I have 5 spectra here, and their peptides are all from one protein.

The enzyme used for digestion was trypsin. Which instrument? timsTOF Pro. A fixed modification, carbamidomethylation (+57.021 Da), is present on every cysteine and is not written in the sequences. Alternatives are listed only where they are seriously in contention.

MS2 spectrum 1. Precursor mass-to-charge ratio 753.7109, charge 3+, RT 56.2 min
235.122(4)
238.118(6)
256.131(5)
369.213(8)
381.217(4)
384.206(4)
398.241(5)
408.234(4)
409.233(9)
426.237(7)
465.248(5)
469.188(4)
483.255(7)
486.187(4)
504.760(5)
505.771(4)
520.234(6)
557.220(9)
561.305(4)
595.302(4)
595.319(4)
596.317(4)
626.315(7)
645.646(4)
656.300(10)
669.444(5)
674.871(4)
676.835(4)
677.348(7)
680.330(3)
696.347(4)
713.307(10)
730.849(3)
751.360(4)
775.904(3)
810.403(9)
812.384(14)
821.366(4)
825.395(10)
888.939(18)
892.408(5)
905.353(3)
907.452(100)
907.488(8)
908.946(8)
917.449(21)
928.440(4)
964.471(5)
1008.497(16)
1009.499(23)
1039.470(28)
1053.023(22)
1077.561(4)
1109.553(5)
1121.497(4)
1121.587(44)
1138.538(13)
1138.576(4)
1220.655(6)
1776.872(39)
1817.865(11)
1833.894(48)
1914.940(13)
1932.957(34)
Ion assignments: 409.233 (y3+ +HPR) | 595.302 (y4+ +W) | 696.347 (y5+ +T) | 810.403 (y6+ +N) | 907.452 (y7+ +P) | 1008.497 (y8+ +T) | 504.760 (y8++) | 1121.587 (y9+ +L) | 561.305 (y9++) | 1220.655 (y10+ +V) | 674.871 (y11++ +Q) | 775.904 (y13++ +SD) | 1776.872 (y15+ +PE) | 888.939 (y15++) | 1833.894 (y16+ +G) | 917.449 (y16++) | 1932.957 (y17+ +V) | 1053.023 (y19++ +TA) | 256.131 (b3+ +GPT) | 426.237 (b5+ +AV) | 483.255 (b6+ +G) | 1039.470 (b11+) | 1138.538 (b12+ +V) | 908.946 (y16-NH3++) | 1914.940 (y17-H2O+) | 238.118 (b3-H2O+) | 465.248 (b6-H2O+) | 1121.497 (b12-NH3+) | 398.241 (a5+) | 369.213 (internal PTAV) | 557.220 (internal PESDQ)
Proposed peptides:
1) GPTAVGPESDQVLTPNTWHPR	very strong, 99%

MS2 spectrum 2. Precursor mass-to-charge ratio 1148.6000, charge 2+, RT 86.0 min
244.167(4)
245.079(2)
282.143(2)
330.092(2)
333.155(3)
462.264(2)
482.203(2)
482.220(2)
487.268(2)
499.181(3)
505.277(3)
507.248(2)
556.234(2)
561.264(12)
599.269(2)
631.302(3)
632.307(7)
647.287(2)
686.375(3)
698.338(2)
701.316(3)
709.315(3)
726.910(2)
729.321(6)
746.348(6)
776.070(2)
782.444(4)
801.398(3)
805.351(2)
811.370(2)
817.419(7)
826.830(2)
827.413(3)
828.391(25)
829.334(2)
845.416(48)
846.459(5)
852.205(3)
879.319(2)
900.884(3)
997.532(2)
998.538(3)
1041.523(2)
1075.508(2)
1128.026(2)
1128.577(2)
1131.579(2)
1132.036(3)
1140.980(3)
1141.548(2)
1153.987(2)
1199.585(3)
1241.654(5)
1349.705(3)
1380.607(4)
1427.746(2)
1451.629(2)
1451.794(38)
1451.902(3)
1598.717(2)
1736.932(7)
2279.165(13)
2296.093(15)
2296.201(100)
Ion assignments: 244.167 (y2+ +PK) | 782.444 (y7+) | 997.532 (y9+ +QS) | 1128.577 (y10+ +M) | 1241.654 (y11+ +L) | 1451.794 (y13+ +PI) | 561.264 (b5+) | 632.307 (b6+ +A) | 746.348 (b7+ +N) | 845.416 (b8+ +V) | 1427.746 (b13+) | 729.321 (b7-NH3+) | 827.413 (b8-H2O+) | 828.391 (b8-NH3+) | 817.419 (a8+) | 2296.201 (p+)
Proposed peptides:
1) FVNAEANVPILMQSLDNPVPK	very strong, 99%

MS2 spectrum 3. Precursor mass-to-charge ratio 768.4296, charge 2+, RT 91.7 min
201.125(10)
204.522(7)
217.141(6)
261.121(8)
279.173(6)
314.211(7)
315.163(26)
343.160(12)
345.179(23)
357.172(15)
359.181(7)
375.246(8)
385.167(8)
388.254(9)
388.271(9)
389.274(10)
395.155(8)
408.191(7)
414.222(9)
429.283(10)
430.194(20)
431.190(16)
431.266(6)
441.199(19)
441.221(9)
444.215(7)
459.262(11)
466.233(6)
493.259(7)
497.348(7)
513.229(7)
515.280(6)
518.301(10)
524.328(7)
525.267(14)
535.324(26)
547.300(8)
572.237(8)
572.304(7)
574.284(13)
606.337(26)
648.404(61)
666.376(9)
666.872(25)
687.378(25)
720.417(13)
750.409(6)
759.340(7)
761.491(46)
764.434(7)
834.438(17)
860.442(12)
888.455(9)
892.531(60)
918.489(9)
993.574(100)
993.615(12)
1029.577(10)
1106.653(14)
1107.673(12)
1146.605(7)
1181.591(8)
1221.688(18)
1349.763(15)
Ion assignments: 388.254 (y3+ +LQK) | 535.324 (y4+ +F) | 648.404 (y5+ +L) | 761.491 (y6+ +I) | 892.531 (y7+ +M) | 993.574 (y8+ +T) | 1106.653 (y9+ +I) | 1221.688 (y10+ +D) | 1349.763 (y11+ +Q) | 315.163 (b3+ +SVQ) | 430.194 (b4+ +D) | 888.455 (b8+) | 518.301 (y4-NH3+) | 666.376 (y11-H2O++) | 666.872 (y11-NH3++) | 525.267 (b5-H2O+) | 343.160 (internal VQD) | 459.262 (internal ITMI)
Proposed peptides:
1) SVQDITMILFLQK	very strong, 99%

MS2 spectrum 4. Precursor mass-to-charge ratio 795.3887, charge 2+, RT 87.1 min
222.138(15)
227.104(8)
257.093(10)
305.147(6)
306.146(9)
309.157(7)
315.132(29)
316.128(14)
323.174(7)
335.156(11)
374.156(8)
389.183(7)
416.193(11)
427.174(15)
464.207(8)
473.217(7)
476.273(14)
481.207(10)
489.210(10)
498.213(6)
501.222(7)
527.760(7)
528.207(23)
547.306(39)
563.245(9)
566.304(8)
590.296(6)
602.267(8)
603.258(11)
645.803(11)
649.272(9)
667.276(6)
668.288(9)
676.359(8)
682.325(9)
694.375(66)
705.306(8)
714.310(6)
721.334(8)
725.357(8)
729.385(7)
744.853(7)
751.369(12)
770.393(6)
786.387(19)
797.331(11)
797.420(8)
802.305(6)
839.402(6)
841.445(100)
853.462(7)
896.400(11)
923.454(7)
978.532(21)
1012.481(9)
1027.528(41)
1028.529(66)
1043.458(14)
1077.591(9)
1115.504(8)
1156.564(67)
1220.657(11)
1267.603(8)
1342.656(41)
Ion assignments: 476.273 (y4+) | 547.306 (y5+ +A) | 694.375 (y6+ +F) | 841.445 (y7+ +F) | 1027.528 (y8+ +W) | 1156.564 (y9+ +E) | 744.853 (y12++ +FGQ) | 306.146 (b3+ +TFG) | 563.245 (b5+ +QE) | 896.400 (b7+ +WF) | 1043.458 (b8+ +F) | 676.359 (y6-H2O+) | 1267.603 (y10-NH3+) | 416.193 (b4-H2O+) | 786.387 (p-H2O++) | 315.132 (internal GQE) | 316.128 (internal EW) | 481.207 (internal FFAD)
Proposed peptides:
1) TFGQEWFFADITK	very strong, 99%

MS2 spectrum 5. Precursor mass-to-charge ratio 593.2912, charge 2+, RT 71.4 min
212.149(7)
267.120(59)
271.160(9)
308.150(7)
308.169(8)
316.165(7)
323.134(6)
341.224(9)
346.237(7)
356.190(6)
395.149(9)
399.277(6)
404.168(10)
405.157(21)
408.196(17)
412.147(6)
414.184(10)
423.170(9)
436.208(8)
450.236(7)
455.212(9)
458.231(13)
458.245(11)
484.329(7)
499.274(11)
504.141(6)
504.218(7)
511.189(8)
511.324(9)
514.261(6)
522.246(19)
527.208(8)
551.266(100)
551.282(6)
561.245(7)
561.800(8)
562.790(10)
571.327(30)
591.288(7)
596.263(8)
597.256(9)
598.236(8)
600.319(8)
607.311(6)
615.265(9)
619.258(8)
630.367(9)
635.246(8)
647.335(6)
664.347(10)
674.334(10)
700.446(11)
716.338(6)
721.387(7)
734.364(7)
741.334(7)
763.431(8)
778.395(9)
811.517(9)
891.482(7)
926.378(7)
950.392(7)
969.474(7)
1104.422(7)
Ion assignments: 551.266 (y4+) | 664.347 (y5+ +I) | 778.395 (y6+ +N) | 891.482 (y7+ +L) | 408.196 (b3+ +M(+15.99)FL) | 522.246 (b4+ +N) | 647.335 (y5-NH3+) | 458.245 (b4-CH4SO+) | 571.327 (b5-CH4SO+) | 267.120 (a2+)
Proposed peptides:
1) M(+15.99)FLNIPFCK	strong, 95%

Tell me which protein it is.
Vitellogenin 3, phosvitinless (vtg3, A0A8D0AVN1, Sander lucioperca).

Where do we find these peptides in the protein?
FVNAEANVPILMQSLDNPVPK (289-309), MFLNIPFCK (418-426), SVQDITMILFLQK (532-544), TFGQEWFFADITK (733-745), GPTAVGPESDQVLTPNTWHPR (944-964).

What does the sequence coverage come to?
6% (77 of 1308 residues).